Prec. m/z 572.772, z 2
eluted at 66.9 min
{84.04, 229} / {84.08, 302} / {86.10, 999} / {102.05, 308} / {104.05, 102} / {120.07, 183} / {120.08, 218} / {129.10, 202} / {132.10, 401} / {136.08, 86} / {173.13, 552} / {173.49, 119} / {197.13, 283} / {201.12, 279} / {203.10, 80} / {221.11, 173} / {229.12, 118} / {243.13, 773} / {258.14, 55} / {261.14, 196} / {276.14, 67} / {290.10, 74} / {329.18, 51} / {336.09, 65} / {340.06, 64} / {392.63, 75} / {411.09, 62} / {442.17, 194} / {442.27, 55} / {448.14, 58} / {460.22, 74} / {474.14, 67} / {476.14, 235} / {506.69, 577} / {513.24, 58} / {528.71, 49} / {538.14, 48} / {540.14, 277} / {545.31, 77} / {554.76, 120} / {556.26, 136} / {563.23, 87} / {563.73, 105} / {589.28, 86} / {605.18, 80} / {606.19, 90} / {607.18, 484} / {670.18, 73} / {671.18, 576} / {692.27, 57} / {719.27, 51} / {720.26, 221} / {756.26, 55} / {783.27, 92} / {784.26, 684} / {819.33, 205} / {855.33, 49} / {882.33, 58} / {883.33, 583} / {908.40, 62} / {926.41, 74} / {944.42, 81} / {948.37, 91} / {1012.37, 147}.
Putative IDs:
* SISSDVSTFTT (prob. 0.90)
Molecular formula: C48H77N11O21
Calculated mass: 1143.5295 Da
Share of listed intensity explained: 27%
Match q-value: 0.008
Protein's organism: Homo sapiens
Observed mass: 1143.529 Da
Order taken from the database: S1-I2, S3-V6, S7-F9
Interpreted peaks:
86.10 → L/I immonium
102.05 → y1-H2O
120.07 → y1
120.08 → F immonium
173.13 → a2
201.12 → b2
203.10 → y2-H2O
221.11 → y2
290.10 → int SSD
556.26 → y5
589.28 → b6
926.41 → y9-H2O
944.42 → y9

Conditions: The sample material stems from Homo sapiens. The study characterises the HLA class I immunopeptidome of an Ewing sarcoma cell line expressing HLA-A*02:01 to find presented epitopes of the tumour-associated antigen LOXHD1. Cells were analysed before and after interferon gamma exposure, and the eluted peptides were fractionated into pools before LC-MS. Sample conditions: run type: fraction series; strain: SK-N-MC expressing HLA-A*02:01; material: cells; health: Ewing sarcoma; treatment: interferon gamma; dose: 100 IU/mL; time: 24 h; extract: HLA class I peptides (bb7.2 immunoprecipitation); fraction: 8. The analysis was done without digesting the sample with a protease. Acquired on Orbitrap Fusion with HCD.